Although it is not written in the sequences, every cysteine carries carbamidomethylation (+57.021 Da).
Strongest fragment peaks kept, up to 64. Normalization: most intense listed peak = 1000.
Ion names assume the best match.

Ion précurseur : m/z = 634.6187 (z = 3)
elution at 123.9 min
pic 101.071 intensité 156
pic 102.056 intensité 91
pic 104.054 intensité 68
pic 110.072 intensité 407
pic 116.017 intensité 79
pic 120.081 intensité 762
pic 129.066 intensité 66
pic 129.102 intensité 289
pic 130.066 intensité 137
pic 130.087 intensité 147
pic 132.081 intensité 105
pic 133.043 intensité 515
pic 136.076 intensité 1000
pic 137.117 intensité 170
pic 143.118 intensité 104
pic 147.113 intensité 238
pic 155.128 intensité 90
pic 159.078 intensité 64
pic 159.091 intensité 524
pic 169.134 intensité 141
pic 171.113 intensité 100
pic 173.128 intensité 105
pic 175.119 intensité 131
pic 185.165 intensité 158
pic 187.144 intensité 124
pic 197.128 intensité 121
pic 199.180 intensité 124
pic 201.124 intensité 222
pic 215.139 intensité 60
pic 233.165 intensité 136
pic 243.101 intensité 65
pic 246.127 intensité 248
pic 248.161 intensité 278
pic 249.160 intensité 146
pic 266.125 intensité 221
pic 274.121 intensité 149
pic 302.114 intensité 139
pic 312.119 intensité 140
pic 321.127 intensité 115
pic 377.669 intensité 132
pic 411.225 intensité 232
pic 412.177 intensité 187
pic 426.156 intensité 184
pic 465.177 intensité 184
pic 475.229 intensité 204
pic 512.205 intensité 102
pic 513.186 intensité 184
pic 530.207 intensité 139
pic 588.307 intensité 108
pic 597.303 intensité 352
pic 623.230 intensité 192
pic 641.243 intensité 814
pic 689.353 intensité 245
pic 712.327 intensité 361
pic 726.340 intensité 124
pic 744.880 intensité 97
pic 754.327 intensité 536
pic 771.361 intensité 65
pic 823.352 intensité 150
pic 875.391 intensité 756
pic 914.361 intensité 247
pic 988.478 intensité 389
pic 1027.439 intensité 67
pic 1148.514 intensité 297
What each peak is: {"136.076": "Y immonium", "641.243": "b5", "875.391": "y6", "754.327": "b6", "159.091": "W immonium", "133.043": "C(cam) immonium", "110.072": "H immonium", "988.478": "y7", "712.327": "y5", "597.303": "y4", "1148.514": "y8", "129.102": "y1-H2O", "248.161": "y2", "246.127": "internal LC-CO", "914.361": "b7", "147.113": "y1", "411.225": "y3", "266.125": "b2", "623.230": "b5-H2O", "465.177": "internal YDW", "426.156": "b3", "513.186": "b4", "101.071": "Q immonium", "274.121": "internal LC", "130.087": "y1-NH3", "312.119": "b5-H2O²⁺", "302.114": "internal DW", "377.669": "b6²⁺", "726.340": "a6", "321.127": "b5²⁺", "1027.439": "b8"}
Peptide call: HQCSQLCLYDWYTK, 99%
Modified residues: only the fixed ones
Elemental formula: C84H120N22O25S2
Precursor mass error: +5.6 ppm
Explained intensity: 67%
Cleavages seen: 12 of 13
Protein's organism: Homo sapiens
Neutral mass: 1900.834 Da

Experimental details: The sample was taken from Homo sapiens. Sample conditions: material: FFPE prostate tissue; extract: whole cell protein extract; method: super-SILAC spike-in, SAX fractionation, Q Exactive. Fragmentation: HCD.